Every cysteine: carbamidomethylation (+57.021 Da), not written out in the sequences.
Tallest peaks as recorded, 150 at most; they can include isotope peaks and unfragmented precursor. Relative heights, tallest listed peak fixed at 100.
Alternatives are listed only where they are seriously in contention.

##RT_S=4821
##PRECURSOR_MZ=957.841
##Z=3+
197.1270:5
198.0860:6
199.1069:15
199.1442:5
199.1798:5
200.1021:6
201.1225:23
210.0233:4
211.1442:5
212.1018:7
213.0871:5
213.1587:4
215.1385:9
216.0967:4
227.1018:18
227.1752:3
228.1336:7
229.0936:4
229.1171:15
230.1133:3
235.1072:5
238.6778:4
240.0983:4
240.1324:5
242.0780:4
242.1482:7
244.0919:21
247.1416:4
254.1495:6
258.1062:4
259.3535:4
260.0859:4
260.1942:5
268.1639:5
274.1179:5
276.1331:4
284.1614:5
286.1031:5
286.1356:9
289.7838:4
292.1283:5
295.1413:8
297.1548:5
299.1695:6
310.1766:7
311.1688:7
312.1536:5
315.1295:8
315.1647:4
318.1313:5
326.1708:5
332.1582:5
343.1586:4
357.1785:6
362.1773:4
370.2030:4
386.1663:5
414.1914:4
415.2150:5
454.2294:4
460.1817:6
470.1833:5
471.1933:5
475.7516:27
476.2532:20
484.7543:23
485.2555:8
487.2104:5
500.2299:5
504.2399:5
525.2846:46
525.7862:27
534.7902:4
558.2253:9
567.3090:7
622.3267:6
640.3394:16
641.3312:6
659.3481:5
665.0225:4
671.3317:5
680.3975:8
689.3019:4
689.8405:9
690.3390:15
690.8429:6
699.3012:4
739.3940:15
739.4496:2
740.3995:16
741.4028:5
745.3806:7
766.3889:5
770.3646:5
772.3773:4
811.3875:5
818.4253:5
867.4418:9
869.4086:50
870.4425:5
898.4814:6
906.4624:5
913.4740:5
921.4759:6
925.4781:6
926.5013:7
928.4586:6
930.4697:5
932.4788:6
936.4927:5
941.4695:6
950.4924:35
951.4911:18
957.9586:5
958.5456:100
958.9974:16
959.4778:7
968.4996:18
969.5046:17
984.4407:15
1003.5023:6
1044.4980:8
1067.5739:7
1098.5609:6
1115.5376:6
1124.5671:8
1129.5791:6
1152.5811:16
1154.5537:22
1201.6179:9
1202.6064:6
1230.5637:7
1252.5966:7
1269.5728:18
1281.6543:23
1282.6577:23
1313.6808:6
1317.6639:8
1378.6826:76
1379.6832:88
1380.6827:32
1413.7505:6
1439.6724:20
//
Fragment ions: y12 isotope 1379.6832, y12 1378.6826, b10-H2O 950.4924, y12 2nd isotope 1380.6827, b13 1281.6543, b13 isotope 1282.6577, int. DGA 244.0919, b10 968.4996, b10-H2O isotope 951.4911, b10 isotope 969.5046, b7 640.3394, y10 1152.5811, b8 739.3940, b2 199.1069, y12++ isotope 690.3390, y22++ 1201.6179, b9 867.4418, y12++ 689.8405, y6 680.3975, y2 310.1766, b11 1067.5739, int. GAV 228.1336, y5 567.3090, y11++ 641.3312, y12++ 2nd isotope 690.8429, b7-H2O 622.3267, int. PEEN 470.1833, y5++ 284.1614, int. TVVD 415.2150, int. VPE 326.1708, int. PVD 312.1536, int. VDGA 343.1586
Ranking:
  TPVDGAVVQTVVDLVPEENTQLSGLYK | high
Mods: none
Formula: C127H207N31O44
Matched intensity: 36%
Cleavages seen: 14 of 26
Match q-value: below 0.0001
Protein: Aminopeptidase N (PTTT1_LOCUS22164, A0A8J9T5D8)
Location: 54-80
Protein's organism: Phaeodactylum tricornutum
Residues the ladder does not order: T1-P2, V3-G5, A6-V7, V12-D13, L14-V15, E18-Q21, S23-L25, Y26-K27

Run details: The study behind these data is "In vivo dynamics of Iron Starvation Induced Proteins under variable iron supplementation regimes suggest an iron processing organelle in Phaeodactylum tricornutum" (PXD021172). Taxon: Phaeodactylum tricornutum. Recorded for this sample: material: cells. Peptides were produced with trypsin as the protease. Mass spectrometer: Q Exactive Plus.